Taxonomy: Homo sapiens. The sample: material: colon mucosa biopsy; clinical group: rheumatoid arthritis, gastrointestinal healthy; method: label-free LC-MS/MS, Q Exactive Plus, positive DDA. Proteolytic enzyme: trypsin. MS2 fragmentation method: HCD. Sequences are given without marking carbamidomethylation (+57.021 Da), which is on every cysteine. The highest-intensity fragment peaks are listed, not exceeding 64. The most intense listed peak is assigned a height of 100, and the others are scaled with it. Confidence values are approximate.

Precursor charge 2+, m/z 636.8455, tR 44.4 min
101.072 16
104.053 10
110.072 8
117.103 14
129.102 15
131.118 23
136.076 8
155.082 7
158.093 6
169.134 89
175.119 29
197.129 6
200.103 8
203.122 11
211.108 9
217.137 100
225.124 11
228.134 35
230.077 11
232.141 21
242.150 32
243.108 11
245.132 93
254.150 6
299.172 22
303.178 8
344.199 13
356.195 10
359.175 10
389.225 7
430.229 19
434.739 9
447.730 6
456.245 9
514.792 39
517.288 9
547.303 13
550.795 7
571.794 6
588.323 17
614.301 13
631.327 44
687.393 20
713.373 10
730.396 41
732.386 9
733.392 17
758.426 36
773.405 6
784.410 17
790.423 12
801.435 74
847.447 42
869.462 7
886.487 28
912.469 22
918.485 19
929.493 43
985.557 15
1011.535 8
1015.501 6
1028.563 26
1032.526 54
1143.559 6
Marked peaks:
- y1, 175.119
- y2, 232.141
- y4, 517.288
- y5, 631.327
- y6, 730.396
- y7, 801.435
- y8, 929.493
- y9, 1028.563
- b2, 245.132
- b3, 344.199
- y1-NH3, 158.093
- y5-NH3, 614.301
- y6-NH3, 713.373
- y7-NH3, 784.410
- y8-NH3, 912.469
- y9-NH3, 1011.535
- y10-NH3++, 571.794
- a2, 217.137
- int QA, 200.103
- int VQ, 228.134
- int VQA, 299.172
- int MVQ, 359.175
- imm. Q, 101.072
- imm. M, 104.053
Candidates, best first:
#1 LMVQAVNQ(deam)RGR - 0.85
#2 LMVQAVNQR(cit)GR - 0.15
Modified residues: deamidation on Q8; Elemental formula: C52H93N19O16S; Calculated monoisotopic mass: 1271.6768 Da; Mass error: -0.3 ppm; Matched intensity: 50%; Taxon: Homo sapiens; Observed mass: 1271.676 Da; Stretches of unproven order: L1-M2, Q8-R9